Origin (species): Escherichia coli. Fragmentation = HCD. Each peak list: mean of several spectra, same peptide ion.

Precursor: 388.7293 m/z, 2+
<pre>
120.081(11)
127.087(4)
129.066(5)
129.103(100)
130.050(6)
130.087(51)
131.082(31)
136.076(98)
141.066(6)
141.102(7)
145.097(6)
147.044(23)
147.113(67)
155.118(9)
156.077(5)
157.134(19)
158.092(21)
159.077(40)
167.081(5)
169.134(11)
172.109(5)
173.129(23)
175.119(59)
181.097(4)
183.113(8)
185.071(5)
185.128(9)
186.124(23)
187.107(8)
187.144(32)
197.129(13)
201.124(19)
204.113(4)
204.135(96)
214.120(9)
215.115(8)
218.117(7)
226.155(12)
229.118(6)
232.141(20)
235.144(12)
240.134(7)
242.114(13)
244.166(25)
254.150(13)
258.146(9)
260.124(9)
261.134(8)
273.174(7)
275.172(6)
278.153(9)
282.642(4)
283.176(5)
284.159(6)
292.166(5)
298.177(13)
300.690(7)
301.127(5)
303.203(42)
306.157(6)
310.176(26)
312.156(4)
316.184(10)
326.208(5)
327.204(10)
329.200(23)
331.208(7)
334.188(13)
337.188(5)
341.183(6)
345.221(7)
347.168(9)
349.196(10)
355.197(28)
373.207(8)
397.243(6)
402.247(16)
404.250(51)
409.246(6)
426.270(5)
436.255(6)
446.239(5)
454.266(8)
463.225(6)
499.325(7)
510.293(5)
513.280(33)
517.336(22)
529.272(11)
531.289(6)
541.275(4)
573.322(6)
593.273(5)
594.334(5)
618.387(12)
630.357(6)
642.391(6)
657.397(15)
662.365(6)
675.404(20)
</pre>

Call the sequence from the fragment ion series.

From precursor m/z 388.7293 and charge 2+, the neutral mass comes to 775.444 Da.

y ions, from the C-terminus, starting at water plus a proton (19.018):
y1 147.113: +128.095 = K
y2 204.135: +57.022 = G
y3 303.203: +99.068 = V
y4 404.250: +101.047 = T
y5 517.336: +113.086 = L/I
y6 618.387: +101.051 = T
y7 675.404: +57.017 = G
Going from the last y ion to the whole peptide (MH+): 101.05 = T

From the N-terminus, the b series, with one proton (1.007) as its origin:
b2 159.077: +158.070 = a gap that fits A + S, or G + T (order open)
b3 260.124: +101.047 = T
b4 373.207: +113.083 = L/I
b6 573.322: +200.115 = a gap that fits L/I + S, or T + V (order open)
Going from the last b ion to the whole peptide (MH+ minus water): 185.12 = a gap that fits G + K (order open)

The matched peptide reads TGTLTVGK and has a calculated mass of 775.444 Da. Caveat: nothing in these steps tells L from I.

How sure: firm, 99%
Identified fragments:
129.103 y1-18
130.087 y1-17
131.082 a2
141.066 b2-18
147.113 y1
159.077 b2
186.124 y2-18
187.107 y2-17
204.135 y2
240.134 int. TVG-18
242.114 b3-18
258.146 int. TVG
260.124 b3
298.177 int. TLT-18
300.690 y6-18(2+)
303.203 y3
316.184 int. TLT
329.200 y7-18(2+)
355.197 b4-18
373.207 b4
404.250 y4
499.325 y5-18
517.336 y5
573.322 b6
618.387 y6
657.397 y7-18
675.404 y7